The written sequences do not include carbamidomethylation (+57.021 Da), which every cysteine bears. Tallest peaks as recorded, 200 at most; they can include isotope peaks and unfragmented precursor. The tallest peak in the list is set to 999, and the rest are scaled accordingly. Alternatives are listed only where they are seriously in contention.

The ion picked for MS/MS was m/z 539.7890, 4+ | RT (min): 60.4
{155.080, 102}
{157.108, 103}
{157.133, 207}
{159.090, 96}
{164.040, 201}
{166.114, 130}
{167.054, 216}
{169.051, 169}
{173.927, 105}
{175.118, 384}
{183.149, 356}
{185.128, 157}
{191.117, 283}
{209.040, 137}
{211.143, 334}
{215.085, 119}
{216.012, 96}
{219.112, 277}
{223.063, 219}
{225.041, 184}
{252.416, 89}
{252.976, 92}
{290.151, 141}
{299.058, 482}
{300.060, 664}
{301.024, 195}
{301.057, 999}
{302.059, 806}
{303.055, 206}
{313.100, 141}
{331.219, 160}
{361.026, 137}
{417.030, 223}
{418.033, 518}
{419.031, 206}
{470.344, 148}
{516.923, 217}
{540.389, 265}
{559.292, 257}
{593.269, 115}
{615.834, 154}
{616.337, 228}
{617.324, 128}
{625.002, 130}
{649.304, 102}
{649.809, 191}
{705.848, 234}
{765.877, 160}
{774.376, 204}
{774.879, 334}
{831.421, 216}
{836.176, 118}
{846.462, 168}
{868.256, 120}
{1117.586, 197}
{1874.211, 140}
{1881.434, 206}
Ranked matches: {"ATLPLLHLLQHCSEPDRR": "probable, 90%"}
Formula: C93H154N30O27S | Mass error: -2.4 ppm | Explained intensity: 14% | Bond coverage: 5 of 17 | Protein match: Octaprenyl-diphosphate synthase (ispB, A0A0K2GGN4) | Residues: 246-263 | Species: Nitrospira moscoviensis | Order not shown by the fragments: A1-L6, L9-D16
Ions assigned: y1 (175.12), y12^2 M+1 (774.88), y11^2 (705.85), y12^2 (774.38), y2 (331.22), y2^2 (166.11), y1-H2O (157.11), b2-H2O (155.08), y10^2 (649.30)

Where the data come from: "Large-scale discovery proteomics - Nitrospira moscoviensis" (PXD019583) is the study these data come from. Sample from Nitrospira moscoviensis. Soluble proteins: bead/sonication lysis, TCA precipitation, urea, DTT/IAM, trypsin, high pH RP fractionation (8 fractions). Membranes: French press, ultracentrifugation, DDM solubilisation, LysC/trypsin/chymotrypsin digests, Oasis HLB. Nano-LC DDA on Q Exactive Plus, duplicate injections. Recorded for this sample: run type: fraction series; strain: M-1; genome: NZ_CP011801.1; material: cells; medium: NOB mineral salts medium with nitrite; setting: membrane bioreactor, steady state; extract: soluble protein fraction, high pH reversed-phase fractionated; fraction: high pH fraction 8. The digestion used trypsin.